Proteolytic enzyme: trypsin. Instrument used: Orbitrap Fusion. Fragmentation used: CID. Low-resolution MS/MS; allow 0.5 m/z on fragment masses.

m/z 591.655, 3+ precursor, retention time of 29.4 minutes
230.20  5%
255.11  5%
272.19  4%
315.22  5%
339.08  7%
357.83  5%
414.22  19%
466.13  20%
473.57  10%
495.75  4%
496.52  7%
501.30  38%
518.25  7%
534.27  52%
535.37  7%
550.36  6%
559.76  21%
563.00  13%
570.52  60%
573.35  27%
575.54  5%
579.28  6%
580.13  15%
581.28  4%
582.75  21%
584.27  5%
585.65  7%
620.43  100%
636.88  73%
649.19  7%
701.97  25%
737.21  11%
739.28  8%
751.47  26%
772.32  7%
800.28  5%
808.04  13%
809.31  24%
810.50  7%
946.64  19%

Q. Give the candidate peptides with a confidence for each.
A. [TMT6plex]-AAEK[Acetyl]RPAEDYVPR, 99%

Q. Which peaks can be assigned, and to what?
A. 255.11 -> y(2)-NH3, 272.19 -> y(2), 414.22 -> b(5)²⁺ or b(9)³⁺, 473.57 -> y(8)²⁺, 501.30 -> b(3), 534.27 -> y(4), 535.37 -> y(4) isotope, 563.00 -> b(8)²⁺, 620.43 -> b(9)²⁺, 636.88 -> y(10)²⁺, 649.19 -> y(5), 737.21 -> y(12)²⁺, 751.47 -> b(11)²⁺, 946.64 -> y(8)

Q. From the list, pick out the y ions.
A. y2, y4, y5, y8, y10 and y12.